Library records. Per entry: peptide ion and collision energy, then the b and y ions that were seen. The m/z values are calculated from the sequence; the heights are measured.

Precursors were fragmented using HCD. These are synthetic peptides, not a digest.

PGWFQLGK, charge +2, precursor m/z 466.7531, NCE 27
147.113	13	y1
155.081	33	b2
204.134	27	y2
317.218	23	y3
341.161	19	b3
389.716	4	y6^2
445.277	13	y4
488.229	9	b4
592.345	38	y5
616.288	13	b5
729.372	6	b6
778.425	42	y6
786.393	3	b7
835.446	100	y7

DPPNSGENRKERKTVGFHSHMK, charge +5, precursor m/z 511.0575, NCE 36
104.051	4	imm(M)
147.113	17	y1
168.086	2	y4^3
213.087	31	b2
251.626	2	y4^2
278.153	18	y2
310.140	3	b3
320.155	6	y5^2
393.689	1	y6^2
415.212	6	y3
443.240	2	y11^3
502.244	14	y4
570.296	2	b15^3
586.306	100	y10^2
619.000	13	y15^3
639.303	3	y5
662.015	3	y16^3
664.356	2	y11^2
681.022	9	y17^3
710.032	44	y18^3
748.047	70	y19^3
780.398	2	y20^3

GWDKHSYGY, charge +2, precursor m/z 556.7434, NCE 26
182.081	40	y1
239.103	70	y2
244.108	84	b2
312.648	4	b5^2
356.164	13	b6^2
359.135	15	b3
377.680	6	y6^2
402.166	17	y3
435.193	29	y7^2
437.696	43	b7^2
466.206	56	b8^2
487.230	4	b4
489.198	6	y4
528.233	28	y8^2
624.289	10	b5
626.257	26	y5
711.321	38	b6
754.352	30	y6
869.379	100	y7
874.384	29	b7
931.406	18	b8

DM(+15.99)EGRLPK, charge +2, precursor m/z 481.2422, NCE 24
147.113	36	y1
244.166	48	y2
263.070	35	b2
350.211	5	y6^2
357.250	9	y3
359.663	12	b6^2
392.112	8	b3
408.189	9	b7^2
423.729	100	y7^2
570.372	34	y5
605.235	11	b5
699.415	73	y6
718.319	51	b6

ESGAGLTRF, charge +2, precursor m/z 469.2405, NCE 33
166.086	8	y1
217.082	4	b2
274.103	3	b3
322.187	7	y2
332.692	1	y6^2
423.235	37	y3
536.319	20	y4
593.341	100	y5
664.378	16	y6
721.399	37	y7
808.431	10	y8

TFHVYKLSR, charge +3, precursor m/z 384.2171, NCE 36
175.119	51	y1
188.121	1	y3^2
249.123	2	b2
252.169	3	y4^2
262.151	65	y2
333.700	3	y5^2
375.235	91	y3
383.235	2	y6^2
386.182	53	b3
451.764	16	y7^2
485.251	5	b4
503.330	40	y4
666.393	100	y5
765.462	59	y6
902.521	1	y7

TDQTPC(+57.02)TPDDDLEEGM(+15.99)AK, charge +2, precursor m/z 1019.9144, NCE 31
147.113	3	y1
217.082	14	b2
218.150	6	y2
345.140	44	b3
365.185	2	y3
422.207	16	y4
446.188	59	b4
543.241	1	b5
551.249	15	y5
618.258	7	y11^2
668.782	5	y12^2
680.292	11	y6
703.272	4	b6
748.798	2	y13^2
793.376	14	y7
797.324	100	y14^2
804.319	9	b7
847.848	16	y15^2
908.403	14	y8
1023.430	10	y9
1138.457	5	y10
1235.510	93	y11
1336.557	22	y12
1496.588	5	y13
1593.641	39	y14
1694.688	2	y15